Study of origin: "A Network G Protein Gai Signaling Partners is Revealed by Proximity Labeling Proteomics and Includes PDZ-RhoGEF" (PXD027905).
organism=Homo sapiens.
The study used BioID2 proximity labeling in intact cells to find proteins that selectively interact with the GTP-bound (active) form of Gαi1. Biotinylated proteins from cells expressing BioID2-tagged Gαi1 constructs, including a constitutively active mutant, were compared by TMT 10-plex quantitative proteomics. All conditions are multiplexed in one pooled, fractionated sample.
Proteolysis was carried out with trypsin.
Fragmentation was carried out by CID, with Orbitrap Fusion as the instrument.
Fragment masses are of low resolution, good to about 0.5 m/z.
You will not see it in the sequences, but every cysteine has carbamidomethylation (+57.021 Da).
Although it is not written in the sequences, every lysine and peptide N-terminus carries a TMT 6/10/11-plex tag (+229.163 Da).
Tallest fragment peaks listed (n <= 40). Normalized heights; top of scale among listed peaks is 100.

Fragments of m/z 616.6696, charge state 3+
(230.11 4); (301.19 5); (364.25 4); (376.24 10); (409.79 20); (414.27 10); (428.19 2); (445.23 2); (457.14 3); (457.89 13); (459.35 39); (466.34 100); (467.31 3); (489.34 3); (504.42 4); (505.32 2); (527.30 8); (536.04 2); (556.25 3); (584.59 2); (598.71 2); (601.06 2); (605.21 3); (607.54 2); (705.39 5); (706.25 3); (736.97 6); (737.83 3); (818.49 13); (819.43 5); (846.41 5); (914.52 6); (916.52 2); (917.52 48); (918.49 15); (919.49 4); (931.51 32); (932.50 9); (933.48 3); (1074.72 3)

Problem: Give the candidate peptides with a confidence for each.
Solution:
#1 EVSCLVPESNQK (confidence 99%)

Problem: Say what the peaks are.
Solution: 376.24 -> y1, 504.42 -> y2, 931.51 -> y6, 466.34 -> y6^2+, 818.49 -> b5, 409.79 -> b5^2+, 917.52 -> b6, 459.35 -> b6^2+, 914.52 -> y6-NH3, 527.30 -> b3-H2O, 819.43 -> b5 isotope, 918.49 -> b6 isotope, 932.50 -> y6 isotope

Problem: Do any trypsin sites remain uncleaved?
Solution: No.

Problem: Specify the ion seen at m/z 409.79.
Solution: m/z 409.79 is assigned as b5^2+, that is, the first 5 residues (EVSCL), charge 2+.

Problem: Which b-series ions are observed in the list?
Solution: b5 and b6.